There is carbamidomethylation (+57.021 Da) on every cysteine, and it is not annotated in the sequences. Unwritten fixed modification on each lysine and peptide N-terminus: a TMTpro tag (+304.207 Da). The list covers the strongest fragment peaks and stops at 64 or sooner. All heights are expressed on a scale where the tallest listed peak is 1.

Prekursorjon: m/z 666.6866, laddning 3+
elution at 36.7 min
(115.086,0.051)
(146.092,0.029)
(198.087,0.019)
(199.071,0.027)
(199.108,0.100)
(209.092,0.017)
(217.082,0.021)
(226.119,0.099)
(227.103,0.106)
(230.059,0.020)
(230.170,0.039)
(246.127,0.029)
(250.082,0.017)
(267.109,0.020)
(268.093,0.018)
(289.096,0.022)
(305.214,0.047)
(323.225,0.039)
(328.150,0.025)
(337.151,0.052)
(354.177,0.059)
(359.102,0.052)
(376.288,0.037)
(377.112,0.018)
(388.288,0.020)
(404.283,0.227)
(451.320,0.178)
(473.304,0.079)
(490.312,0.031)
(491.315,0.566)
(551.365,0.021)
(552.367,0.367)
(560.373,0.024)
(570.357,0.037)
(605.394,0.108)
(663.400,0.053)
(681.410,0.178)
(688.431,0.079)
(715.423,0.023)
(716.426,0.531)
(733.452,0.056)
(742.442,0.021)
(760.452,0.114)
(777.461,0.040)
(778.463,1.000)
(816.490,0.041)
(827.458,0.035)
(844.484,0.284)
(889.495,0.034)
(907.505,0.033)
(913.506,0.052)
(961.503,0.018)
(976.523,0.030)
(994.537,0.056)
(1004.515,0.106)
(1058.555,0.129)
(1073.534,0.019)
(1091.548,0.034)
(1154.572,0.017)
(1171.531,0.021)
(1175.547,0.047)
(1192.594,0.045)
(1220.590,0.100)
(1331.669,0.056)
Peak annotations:
ion	m/z
y1 +K	451.320
y2 +T	552.367
y3 +E	681.410
y4 +P	778.463
y5 +E	907.505
y6 +S	994.537
y7 +C	1154.572
b1 +V	404.283
b2 +S	491.315
b4 +PQ	716.426
b5 +Q	844.484
b6 +C	1004.515
b7 +S	1091.548
b8 +E	1220.590
y3-H2O	663.400
y4-H2O	760.452
y5-H2O	889.495
y6-H2O	976.523
b2-H2O	473.304
b3-H2O	570.357
b5-NH3	827.458
b7-H2O	1073.534
a1	376.288
a3	560.373
a4	688.431
a5	816.490
a8	1192.594
int(SE-H2O)	199.071
int(EP-CO)	199.108
int(EP-H2O)	209.092
int(SE)	217.082
int(PQ)	226.119
int(EP)	227.103
int(QC)	289.096
int(PET)	328.150
int(PQQ)	354.177
int(CSE-H2O)	359.102
int(CSE)	377.112
intact tag	305.214
First choice: VSPQQCSEPETK (99%)
PTMs: only the fixed ones
Monoisotopic mass: 1997.0385 Da
Precursor mass error: -0.3 ppm
Share of listed intensity explained: 83%
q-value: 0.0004
From protein: Rab-like protein 6 (Rabl6, A6JT87)
Protein's organism: Rattus norvegicus

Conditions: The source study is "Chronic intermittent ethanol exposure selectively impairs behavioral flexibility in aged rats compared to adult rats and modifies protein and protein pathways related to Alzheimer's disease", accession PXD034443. The biological source of the sample is Rattus norvegicus. Sample conditions: material: hippocampus; time: young adult (8 weeks old at start); tmt mix: ethanol gavage and water gavage rats; fraction: 20. For digestion, trypsin was used. Instrument = Q Exactive HF.